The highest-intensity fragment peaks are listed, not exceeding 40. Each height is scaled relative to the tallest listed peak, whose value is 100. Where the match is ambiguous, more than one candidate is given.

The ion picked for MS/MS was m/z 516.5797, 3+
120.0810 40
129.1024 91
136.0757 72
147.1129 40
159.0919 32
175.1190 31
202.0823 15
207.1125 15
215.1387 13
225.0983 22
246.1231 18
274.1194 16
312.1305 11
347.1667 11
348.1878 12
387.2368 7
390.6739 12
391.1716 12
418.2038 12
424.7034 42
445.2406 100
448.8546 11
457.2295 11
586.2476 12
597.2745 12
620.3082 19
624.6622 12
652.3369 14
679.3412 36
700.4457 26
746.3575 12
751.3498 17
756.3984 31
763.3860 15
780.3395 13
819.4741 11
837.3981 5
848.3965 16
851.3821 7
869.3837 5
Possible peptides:
#1 SHSWVNSAYAPGGSK	near certain
Modified residues: none | Elemental formula: C68H98N20O22 | Monoisotopic mass: 1546.7165 Da | Mass error: +0.5 ppm | Share of listed intensity explained: 58% | Order taken from the database: S1-H2, W4-V5, N6-A8, Y9-A10, G12-S14
Explained peaks: y1-H2O 129.1024, immonium Y 136.0757, y1 147.1129, immonium W 159.0919, internal NS 202.0823, b2 225.0983, internal SW-CO 246.1231, internal SW 274.1194, b3 312.1305, y4 348.1878, b7-H2O^2 390.6739, b7-H2O^2 13C 391.1716, y5 445.2406, b5 597.2745, y7 679.3412, b7-H2O 780.3395, b8-H2O 851.3821, b8 869.3837

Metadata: The sample was obtained from Mus musculus. The proteins had been digested by trypsin. The measurements used Q Exactive HF-X as the mass spectrometer and HCD for fragmentation.